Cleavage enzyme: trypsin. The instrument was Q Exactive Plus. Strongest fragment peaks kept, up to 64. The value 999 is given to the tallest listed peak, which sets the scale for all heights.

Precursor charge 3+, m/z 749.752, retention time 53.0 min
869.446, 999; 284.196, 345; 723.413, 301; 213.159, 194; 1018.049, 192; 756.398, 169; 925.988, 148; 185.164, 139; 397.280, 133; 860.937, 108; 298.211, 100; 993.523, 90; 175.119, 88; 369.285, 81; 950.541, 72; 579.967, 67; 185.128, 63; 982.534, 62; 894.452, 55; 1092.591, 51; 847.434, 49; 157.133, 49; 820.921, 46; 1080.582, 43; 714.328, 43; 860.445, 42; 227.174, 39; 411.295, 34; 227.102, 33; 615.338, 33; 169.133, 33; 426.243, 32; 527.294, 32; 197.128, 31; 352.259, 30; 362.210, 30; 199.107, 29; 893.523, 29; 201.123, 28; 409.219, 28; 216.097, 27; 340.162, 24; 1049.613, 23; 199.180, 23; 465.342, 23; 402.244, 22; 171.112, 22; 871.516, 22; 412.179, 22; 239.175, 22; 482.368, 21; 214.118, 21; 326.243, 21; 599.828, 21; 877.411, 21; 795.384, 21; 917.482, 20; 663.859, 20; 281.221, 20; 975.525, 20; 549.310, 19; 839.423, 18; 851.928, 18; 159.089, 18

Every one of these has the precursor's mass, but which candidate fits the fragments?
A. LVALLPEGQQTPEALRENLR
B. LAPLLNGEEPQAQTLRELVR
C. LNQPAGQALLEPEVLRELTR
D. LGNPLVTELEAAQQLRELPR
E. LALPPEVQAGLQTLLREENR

A - LVALLPEGQQTPEALRENLR.

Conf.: 99%
Explained peaks: 175.119 = y1+ | 402.244 = y3+ | 871.516 = y7+ | 549.310 = y9++ | 599.828 = y10++ | 663.859 = y11++ | 756.398 = y13++ | 820.921 = y14++ | 869.446 = y15++ | 925.988 = y16++ | 982.534 = y17++ | 1018.049 = y18++ | 213.159 = b2+ | 284.196 = b3+ | 397.280 = b4+ | 1080.582 = y9-NH3+ | 860.445 = y15-H2O++ | 860.937 = y15-NH3++ | 917.482 = y16-NH3++ | 185.164 = a2+ | 369.285 = a4+ | 157.133 = internal AL-CO | 171.112 = internal VA | 185.128 = internal AL | 199.107 = internal TP | 199.180 = internal LL-CO | 227.102 = internal PE | 227.174 = internal LL | 298.211 = internal ALL | 412.179 = internal PEGQ